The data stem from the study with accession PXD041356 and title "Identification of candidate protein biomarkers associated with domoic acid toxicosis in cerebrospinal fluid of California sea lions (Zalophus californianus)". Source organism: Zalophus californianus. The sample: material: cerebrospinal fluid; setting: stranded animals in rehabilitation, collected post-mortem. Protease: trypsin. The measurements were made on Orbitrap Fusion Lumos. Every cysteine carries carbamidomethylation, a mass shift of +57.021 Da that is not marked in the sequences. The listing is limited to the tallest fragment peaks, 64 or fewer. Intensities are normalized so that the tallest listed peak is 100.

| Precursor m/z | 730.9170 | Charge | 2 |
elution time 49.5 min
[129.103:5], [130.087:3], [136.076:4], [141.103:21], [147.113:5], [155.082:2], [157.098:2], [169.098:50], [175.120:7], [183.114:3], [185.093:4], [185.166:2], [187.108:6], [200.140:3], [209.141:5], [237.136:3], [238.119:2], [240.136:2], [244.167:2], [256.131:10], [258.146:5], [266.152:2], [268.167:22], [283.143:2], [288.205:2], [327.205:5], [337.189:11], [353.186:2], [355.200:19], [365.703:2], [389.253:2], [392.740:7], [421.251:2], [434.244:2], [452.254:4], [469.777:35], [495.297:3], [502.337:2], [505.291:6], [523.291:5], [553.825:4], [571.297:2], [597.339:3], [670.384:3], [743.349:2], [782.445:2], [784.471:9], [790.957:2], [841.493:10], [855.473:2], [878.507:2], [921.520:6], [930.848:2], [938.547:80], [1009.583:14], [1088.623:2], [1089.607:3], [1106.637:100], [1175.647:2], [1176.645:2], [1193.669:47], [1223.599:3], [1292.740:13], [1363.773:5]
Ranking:
- PAVSPAPGPGQLTLR (confidence 99%)
Modifications: none
Chemical formula: C65H109N19O19
Theoretical neutral mass: 1459.8147 Da
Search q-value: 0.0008
Source protein: Synaptic vesicle membrane protein VAT-1 homolog (VAT1, A0A6J2AVD9)
Protein's organism: Zalophus californianus
Neutral mass: 1459.819 Da
Order not shown by the fragments: P9-Q11
Annotation: y1 175.120; y2 288.205; y3 389.253; y4 502.337; y7 784.471; y7²⁺ 392.740; y8 841.493; y8²⁺ 421.251; y9 938.547; y9²⁺ 469.777; y10 1009.583; y10²⁺ 505.291; y11 1106.637; y11²⁺ 553.825; y12 1193.669; y12²⁺ 597.339; y13 1292.740; y14 1363.773; b2 169.098; b3 268.167; b4 355.200; b5 452.254; b6 523.291; y9-NH3 921.520; y11-H2O 1088.623; y11-NH3 1089.607; y12-NH3 1176.645; b4-H2O 337.189; b5-H2O 434.244; a2 141.103; a4 327.205; a6 495.297; int PG 155.082; int SP-CO 157.098; int SP 185.093; int VS 187.108; int SPA-H2O 238.119; int AVS-H2O 240.136; int SPA 256.131; int AVS 258.146; int PAP 266.152; int PGQ 283.143; int SPAP 353.186